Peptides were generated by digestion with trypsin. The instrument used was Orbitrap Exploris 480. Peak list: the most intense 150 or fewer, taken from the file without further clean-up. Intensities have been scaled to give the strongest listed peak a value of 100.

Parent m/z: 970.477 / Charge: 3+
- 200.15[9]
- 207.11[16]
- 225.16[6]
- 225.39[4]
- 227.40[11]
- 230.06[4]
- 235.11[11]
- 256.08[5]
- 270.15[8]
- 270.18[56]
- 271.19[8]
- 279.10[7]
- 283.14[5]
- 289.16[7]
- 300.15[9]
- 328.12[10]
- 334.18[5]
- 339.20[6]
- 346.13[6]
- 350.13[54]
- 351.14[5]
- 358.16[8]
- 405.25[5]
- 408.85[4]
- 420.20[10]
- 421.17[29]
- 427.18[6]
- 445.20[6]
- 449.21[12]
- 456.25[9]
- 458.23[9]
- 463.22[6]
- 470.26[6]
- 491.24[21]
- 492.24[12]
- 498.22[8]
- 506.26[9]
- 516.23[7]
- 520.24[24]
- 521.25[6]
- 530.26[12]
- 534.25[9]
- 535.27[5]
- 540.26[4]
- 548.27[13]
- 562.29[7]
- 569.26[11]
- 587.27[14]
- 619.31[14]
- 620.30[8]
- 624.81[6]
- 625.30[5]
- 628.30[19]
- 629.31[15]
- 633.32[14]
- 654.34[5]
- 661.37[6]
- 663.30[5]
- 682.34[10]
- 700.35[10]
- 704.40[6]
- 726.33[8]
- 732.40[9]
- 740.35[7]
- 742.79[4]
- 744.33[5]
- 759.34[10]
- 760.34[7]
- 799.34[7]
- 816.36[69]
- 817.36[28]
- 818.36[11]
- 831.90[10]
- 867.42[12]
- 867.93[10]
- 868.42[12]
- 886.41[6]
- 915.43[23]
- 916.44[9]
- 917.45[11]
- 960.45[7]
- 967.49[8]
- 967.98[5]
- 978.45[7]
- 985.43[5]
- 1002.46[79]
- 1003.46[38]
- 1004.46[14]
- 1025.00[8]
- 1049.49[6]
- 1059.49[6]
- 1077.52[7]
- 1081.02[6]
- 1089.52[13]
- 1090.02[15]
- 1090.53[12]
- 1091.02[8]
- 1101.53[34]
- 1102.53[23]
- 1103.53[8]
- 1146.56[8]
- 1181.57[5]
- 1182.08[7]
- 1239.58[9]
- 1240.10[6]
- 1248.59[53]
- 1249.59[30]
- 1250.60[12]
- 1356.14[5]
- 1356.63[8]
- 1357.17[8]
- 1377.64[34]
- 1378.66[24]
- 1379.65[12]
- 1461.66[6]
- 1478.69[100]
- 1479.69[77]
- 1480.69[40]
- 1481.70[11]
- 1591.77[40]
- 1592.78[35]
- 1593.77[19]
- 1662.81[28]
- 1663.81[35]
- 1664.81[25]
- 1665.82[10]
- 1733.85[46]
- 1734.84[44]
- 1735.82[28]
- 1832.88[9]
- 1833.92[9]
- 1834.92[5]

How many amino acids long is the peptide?
The peptide has 27 residues.

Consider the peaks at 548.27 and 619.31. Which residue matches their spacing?
A gap of 71.04 fits alanine (A), residue mass 71.04.

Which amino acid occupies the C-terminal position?
Arginine (R).

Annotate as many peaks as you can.
289.16 [y2] | 420.20 [y3] | 491.24 [y4] | 628.30 [y5] | 759.34 [y6] | 816.36 [y7] | 915.43 [y8] | 458.23 [y8 2+] | 1002.46 [y9] | 1101.53 [y10] | 1248.59 [y11] | 624.81 [y11 2+] | 1377.64 [y12] | 1478.69 [y13] | 1591.77 [y14] | 1662.81 [y15] | 831.90 [y15 2+] | 1733.85 [y16] | 867.42 [y16 2+] | 1832.88 [y17] | 967.49 [y18 2+] | 1025.00 [y19 2+] | 1089.52 [y20 2+] | 1181.57 [y22 2+] | 1356.14 [y25 2+] | 270.18 [b3] | 548.27 [b5] | 619.31 [b6] | 732.40 [b7] | 1077.52 [b10] | 799.34 [y7-NH3] | 985.43 [y9-NH3] | 1461.66 [y13-NH3] | 1081.02 [y20-NH3 2+] | 530.26 [b5-H2O] | 1059.49 [b10-H2O] | 704.40 [a7] | 207.11 [int. AY-CO] | 235.11 [int. AY] | 279.10 [int. YD] | 300.15 [int. DAI] | 350.13 [int. AYD] | 358.16 [int. IED] | 421.17 [int. AYDA] | 449.21 [int. VAYD] | 463.22 [int. YDAI] | 271.19 [b3 M+1] | 351.14 [int. AYD M+1] | 492.24 [y4 M+1] | 620.30 [b6 M+1] | 760.34 [y6 M+1] | 817.36 [y7 M+1] | 818.36 [y7 M+2] | 867.93 [y16 2+ M+1] | 916.44 [y8 M+1] | 967.98 [y18 2+ M+1] | 1003.46 [y9 M+1] | 1004.46 [y9 M+2] | 1090.02 [y20 2+ M+1] | 1090.53 [y20 2+ M+2] | 1249.59 [y11 M+1] | 1250.60 [y11 M+2] | 1356.63 [y25 2+ M+1] | 1378.66 [y12 M+1] | 1379.65 [y12 M+2] | 1479.69 [y13 M+1] | 1480.69 [y13 M+2] | 1481.70 [y13 M+3] | 1592.78 [y14 M+1] | 1593.77 [y14 M+2] | 1663.81 [y15 M+1] | 1664.81 [y15 M+2] | 1665.82 [y15 M+3] | 1734.84 [y16 M+1]

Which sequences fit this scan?
VVAYDAIEDTVAAITEFVSVGMHAMNR
ID confidence: firm

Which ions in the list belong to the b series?
b3, b5, b6, b7 and b10.

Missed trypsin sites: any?
No missed sites.